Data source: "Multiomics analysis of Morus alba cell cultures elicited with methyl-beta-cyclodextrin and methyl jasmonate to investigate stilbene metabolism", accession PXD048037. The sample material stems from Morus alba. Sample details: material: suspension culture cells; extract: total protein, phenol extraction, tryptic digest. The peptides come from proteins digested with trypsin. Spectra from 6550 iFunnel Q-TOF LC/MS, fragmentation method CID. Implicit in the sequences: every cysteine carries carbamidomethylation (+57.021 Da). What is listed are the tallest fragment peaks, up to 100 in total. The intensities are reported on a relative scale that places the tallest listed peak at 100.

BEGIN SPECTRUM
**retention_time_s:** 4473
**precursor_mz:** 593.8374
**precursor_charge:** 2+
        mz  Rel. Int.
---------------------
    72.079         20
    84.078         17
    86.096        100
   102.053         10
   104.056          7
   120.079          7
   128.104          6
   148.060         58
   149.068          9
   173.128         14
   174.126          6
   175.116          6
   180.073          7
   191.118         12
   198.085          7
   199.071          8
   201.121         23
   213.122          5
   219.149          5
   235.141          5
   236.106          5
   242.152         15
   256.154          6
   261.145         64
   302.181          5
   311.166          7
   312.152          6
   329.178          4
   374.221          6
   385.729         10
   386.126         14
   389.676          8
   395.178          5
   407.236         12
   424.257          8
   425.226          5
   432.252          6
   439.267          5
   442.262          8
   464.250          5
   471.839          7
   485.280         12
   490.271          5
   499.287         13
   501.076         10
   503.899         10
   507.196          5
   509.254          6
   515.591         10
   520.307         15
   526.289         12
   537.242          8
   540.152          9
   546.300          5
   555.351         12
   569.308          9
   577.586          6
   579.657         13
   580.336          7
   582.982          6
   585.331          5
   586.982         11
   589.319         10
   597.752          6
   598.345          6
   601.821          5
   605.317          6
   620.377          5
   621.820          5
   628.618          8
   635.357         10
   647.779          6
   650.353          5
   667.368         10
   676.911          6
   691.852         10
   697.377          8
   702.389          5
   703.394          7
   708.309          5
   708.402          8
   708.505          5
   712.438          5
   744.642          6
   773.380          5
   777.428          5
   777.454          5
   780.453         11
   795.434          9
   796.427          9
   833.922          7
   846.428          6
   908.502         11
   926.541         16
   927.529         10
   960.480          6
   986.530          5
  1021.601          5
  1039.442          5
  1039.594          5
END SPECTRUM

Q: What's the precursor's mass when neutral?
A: With 1.00728 as the proton mass, (m/z − 1.00728) × 2 = 1185.660 Da.

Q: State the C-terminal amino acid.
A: Glutamate (E)

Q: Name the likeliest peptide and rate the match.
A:
1) TVGAGVIQSIIE (99%)

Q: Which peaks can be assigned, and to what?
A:
ion	m/z
imm(V)	72.079
imm(L/I)	86.096
imm(E)	102.053
y1	148.060
a2	173.128
b2	201.121
y2	261.145
b4-H2O	311.166
b4	329.178
y3	374.221
int IQSI	442.262
b6	485.280
b7-H2O	580.336
precursor-NH3²⁺	585.331
y5	589.319
b7	598.345
y6	702.389
b8-H2O	708.402
b9-H2O	795.434
b9-NH3	796.427
b10-H2O	908.502
b10	926.541
y10	986.530
b11-H2O	1021.601
b11	1039.594

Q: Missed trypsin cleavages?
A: No, none.

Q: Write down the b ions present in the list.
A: b2, b4, b6, b7, b10 and b11.

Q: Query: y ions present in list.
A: y1, y2, y3, y5, y6 and y10.